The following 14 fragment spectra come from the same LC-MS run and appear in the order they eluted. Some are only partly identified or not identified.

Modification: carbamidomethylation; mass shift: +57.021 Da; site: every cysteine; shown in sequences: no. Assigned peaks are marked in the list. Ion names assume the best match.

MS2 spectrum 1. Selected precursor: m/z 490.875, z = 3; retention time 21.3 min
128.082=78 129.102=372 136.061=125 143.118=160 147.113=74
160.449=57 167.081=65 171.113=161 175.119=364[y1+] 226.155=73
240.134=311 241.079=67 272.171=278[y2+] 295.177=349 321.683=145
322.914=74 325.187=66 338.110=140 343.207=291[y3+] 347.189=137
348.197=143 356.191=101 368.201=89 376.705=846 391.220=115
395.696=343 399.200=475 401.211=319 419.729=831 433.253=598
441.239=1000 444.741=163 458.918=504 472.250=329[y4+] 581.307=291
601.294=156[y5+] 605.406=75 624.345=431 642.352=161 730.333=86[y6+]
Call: KTSQS(ph)EEEEAPR - 0.55 or KTS(ph)QSEEEEAPR - 0.20 or KT(ph)SQSEEEEAPR - 0.10
Positional isomers that this scan does not fully resolve.

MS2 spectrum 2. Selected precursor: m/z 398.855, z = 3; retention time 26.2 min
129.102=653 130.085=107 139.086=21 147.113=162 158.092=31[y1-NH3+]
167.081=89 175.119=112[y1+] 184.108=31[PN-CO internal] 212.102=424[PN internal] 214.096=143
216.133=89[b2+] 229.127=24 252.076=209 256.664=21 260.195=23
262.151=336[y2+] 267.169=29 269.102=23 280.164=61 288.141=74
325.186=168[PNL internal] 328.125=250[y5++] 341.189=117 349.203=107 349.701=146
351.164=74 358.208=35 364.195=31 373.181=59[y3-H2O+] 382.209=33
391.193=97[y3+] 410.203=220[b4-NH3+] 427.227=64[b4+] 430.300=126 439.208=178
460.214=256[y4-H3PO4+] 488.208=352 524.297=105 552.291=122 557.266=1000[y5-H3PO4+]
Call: SKPNLPS(ph)ESR - 0.99
Calculated mass: 1193.5442 Da

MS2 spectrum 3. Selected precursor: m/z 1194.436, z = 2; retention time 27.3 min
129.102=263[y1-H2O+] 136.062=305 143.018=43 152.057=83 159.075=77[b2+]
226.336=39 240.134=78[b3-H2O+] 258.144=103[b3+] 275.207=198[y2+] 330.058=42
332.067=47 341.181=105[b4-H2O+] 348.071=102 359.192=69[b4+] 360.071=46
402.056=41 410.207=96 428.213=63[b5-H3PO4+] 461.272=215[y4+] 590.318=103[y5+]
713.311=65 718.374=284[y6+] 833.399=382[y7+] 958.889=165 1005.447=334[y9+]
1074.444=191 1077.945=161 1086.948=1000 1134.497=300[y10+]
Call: TGVTS(ph)TS(ph)DSEEEGDDQEGEKK - 0.20 or TGVTS(ph)TSDS(ph)EEEGDDQEGEKK - 0.20 or TGVTSTS(ph)DS(ph)EEEGDDQEGEKK - 0.15 or TGVTS(ph)T(ph)SDSEEEGDDQEGEKK - 0.10
Positional isomers that this scan does not fully resolve.

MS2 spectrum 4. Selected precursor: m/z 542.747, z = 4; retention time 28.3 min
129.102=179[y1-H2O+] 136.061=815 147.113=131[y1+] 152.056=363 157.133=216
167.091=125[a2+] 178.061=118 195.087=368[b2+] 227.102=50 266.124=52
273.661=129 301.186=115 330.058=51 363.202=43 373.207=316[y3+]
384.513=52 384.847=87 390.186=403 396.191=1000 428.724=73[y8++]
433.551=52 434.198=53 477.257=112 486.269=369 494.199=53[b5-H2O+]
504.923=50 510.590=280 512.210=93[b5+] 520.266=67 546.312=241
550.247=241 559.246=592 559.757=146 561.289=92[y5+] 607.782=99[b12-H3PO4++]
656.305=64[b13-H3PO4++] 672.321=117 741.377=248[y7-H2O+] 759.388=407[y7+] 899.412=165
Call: GHTDTEGRPPS(ph)PPPTSTPEK - 0.80

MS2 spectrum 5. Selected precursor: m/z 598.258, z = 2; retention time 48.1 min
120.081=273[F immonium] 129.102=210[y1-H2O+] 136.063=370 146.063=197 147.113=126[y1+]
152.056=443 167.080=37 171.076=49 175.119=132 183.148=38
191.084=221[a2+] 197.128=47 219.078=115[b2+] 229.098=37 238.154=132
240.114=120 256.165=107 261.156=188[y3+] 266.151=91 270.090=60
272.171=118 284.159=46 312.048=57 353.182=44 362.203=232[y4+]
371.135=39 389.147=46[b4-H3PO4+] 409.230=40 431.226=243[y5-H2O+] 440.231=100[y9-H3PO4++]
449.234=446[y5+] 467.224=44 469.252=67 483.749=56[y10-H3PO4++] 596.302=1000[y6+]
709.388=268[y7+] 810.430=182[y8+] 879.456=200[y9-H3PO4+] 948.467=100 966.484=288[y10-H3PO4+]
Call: MSS(ph)TIFSTGGK - 0.98
Calculated mass: 1194.4992 Da

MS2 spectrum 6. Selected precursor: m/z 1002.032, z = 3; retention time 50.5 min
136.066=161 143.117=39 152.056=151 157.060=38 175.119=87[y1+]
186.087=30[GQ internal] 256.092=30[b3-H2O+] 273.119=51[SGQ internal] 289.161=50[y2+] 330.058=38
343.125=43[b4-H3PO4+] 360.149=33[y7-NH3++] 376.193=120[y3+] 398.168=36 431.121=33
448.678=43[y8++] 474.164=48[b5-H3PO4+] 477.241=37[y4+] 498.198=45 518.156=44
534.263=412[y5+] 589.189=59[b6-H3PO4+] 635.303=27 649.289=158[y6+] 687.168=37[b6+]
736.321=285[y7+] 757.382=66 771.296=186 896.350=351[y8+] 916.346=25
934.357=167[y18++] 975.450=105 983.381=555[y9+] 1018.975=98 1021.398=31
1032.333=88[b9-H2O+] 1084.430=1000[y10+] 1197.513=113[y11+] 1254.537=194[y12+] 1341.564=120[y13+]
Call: ASDS(ph)MDSLYSGQS(ph)SSSGITSCSDGTSNR - 0.20 or AS(ph)DSMDSLYSGQS(ph)SSSGITSCSDGTSNR - 0.15 or ASDS(ph)MDS(ph)LYSGQSSSSGITSCSDGTSNR - 0.10 or ASDS(ph)MDSLYSGQSS(ph)SSGITSCSDGTSNR - 0.10
Positional isomers that this scan does not fully resolve.

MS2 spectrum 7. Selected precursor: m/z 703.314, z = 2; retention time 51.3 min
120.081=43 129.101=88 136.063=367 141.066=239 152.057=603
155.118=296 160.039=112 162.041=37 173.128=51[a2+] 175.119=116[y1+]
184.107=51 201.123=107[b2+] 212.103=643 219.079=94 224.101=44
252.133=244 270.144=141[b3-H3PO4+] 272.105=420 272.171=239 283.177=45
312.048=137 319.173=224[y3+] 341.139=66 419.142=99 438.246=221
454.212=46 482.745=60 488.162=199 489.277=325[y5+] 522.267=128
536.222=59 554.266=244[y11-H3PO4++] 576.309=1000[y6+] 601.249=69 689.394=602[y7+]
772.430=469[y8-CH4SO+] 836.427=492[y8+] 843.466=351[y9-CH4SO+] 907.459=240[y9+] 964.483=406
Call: LSS(ph)MAM(ox)ISGLSGR - 0.98
Calculated mass: 1404.6142 Da

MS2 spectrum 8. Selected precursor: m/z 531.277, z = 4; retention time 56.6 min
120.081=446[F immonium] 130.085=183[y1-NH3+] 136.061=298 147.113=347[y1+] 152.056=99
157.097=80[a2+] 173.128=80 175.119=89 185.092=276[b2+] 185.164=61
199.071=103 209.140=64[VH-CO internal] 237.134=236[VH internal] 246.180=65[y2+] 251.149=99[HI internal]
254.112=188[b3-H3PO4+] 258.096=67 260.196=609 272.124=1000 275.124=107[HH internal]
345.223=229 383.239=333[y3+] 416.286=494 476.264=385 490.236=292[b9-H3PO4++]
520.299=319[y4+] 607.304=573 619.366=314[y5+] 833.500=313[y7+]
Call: SPS(ph)ELFAQHIVTIVHHVK - 0.65 or S(ph)PSELFAQHIVTIVHHVK - 0.35
Positional isomers that this scan does not fully resolve.

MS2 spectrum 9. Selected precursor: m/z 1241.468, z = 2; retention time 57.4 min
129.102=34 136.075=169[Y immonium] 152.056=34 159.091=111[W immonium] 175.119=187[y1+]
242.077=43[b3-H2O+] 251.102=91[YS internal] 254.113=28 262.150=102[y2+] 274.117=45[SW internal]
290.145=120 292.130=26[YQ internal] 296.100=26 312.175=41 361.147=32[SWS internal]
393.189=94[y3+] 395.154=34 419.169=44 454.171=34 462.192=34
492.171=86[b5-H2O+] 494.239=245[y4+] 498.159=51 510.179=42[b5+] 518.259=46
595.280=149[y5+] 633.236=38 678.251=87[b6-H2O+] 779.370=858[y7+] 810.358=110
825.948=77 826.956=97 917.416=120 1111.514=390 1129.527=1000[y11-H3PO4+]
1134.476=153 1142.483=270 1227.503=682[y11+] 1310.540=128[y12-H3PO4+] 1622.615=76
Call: GSDYSWSYQT(ph)PPSS(ph)PSTTMSR - 0.70 or GSDYSWSYQT(ph)PPS(ph)SPSTTMSR - 0.10
Positional isomers that this scan does not fully resolve.

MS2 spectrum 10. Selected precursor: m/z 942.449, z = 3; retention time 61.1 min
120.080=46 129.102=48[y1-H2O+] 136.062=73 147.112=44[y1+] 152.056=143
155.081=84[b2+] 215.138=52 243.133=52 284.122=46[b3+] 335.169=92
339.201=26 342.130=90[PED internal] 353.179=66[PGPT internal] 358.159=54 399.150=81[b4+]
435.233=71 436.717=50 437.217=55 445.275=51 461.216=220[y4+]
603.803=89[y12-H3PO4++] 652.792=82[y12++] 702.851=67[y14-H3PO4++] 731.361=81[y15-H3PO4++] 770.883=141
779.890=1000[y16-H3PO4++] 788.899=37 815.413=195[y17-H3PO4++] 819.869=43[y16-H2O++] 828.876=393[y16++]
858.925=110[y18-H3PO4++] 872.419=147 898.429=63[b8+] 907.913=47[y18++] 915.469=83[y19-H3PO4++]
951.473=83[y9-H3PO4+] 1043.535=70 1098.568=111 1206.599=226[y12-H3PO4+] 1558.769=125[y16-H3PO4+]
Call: GPEDSWLLLSAPGPTPASPRPAS(ph)PCGK - 0.90 or GPEDSWLLLSAPGPTPAS(ph)PRPASPCGK - 0.05
Positional isomers that this scan does not fully resolve.
Calculated mass: 2824.3255 Da

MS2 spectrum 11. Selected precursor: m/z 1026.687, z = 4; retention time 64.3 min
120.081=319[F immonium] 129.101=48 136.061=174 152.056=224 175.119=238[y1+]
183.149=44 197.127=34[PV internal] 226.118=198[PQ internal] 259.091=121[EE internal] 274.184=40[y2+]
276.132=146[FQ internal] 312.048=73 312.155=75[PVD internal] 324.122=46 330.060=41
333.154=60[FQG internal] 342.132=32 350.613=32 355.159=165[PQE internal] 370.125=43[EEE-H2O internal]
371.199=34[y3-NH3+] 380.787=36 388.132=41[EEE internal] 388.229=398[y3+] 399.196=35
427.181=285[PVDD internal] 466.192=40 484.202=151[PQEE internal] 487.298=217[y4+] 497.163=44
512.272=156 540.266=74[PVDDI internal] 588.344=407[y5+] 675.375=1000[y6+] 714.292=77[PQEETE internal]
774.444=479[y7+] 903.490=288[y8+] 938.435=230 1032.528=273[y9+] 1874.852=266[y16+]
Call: ENDSSEEVDVFQGSS(ph)PVDDIPQEETEEEEVSTVNVR - 0.35 or ENDS(ph)SEEVDVFQGSSPVDDIPQEETEEEEVSTVNVR - 0.20 or ENDSS(ph)EEVDVFQGSSPVDDIPQEETEEEEVSTVNVR - 0.20 or ENDSSEEVDVFQGS(ph)SPVDDIPQEETEEEEVSTVNVR - 0.10
Positional isomers that this scan does not fully resolve.

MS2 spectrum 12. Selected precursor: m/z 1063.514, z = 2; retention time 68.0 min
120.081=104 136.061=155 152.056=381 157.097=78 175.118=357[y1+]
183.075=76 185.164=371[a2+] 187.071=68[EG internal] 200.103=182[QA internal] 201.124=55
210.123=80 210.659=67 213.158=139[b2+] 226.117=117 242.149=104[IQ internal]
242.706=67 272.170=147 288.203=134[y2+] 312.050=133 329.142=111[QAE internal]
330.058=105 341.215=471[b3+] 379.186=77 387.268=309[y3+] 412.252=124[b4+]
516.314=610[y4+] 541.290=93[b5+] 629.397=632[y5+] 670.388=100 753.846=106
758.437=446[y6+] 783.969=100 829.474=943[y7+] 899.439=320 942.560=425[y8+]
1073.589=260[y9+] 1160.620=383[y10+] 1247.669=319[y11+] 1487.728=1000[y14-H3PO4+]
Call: VIQAEGS(ph)NSSMLAEIEVLR - 0.95
Calculated mass: 2125.0126 Da

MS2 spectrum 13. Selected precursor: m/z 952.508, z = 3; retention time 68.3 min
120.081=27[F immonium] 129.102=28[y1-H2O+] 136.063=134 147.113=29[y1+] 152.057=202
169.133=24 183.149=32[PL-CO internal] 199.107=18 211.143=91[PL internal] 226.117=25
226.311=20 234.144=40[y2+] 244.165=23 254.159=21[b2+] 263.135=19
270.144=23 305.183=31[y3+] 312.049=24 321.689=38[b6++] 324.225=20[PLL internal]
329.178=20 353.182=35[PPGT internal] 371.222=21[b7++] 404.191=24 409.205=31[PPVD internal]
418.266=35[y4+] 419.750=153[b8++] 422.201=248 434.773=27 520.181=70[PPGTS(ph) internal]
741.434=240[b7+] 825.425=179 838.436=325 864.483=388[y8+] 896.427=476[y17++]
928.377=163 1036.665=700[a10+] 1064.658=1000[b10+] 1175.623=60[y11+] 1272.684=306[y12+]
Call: RPPPPPVPLLPPGTS(ph)PPVDPFTTLASK - 0.80 or RPPPPPVPLLPPGT(ph)SPPVDPFTTLASK - 0.10
Positional isomers that this scan does not fully resolve.

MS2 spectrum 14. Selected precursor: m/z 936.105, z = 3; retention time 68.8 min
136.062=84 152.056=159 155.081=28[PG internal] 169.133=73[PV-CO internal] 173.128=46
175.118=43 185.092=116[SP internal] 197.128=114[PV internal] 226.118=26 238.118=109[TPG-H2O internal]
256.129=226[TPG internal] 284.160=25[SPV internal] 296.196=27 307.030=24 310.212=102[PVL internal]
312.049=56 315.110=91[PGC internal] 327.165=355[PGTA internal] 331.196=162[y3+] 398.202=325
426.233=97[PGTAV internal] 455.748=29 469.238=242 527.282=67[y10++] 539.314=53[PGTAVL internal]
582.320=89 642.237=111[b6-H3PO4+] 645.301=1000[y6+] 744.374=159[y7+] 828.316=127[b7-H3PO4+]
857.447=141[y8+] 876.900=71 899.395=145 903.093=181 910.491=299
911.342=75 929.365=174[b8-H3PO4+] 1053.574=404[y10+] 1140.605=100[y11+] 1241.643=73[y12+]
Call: ADT(ph)QDEWTPGTAVLTSPVLVPGCPSK - 0.45 or ADTQDEWT(ph)PGTAVLTSPVLVPGCPSK - 0.40 or ADTQDEWTPGT(ph)AVLTSPVLVPGCPSK - 0.05
Positional isomers that this scan does not fully resolve.

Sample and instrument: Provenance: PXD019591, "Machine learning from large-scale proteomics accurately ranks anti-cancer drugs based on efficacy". The sample was sourced from Homo sapiens. Recorded for this sample: material: cancer cell line. The protein sample was treated with trypsin for digestion. Analysis was carried out on Q Exactive Plus.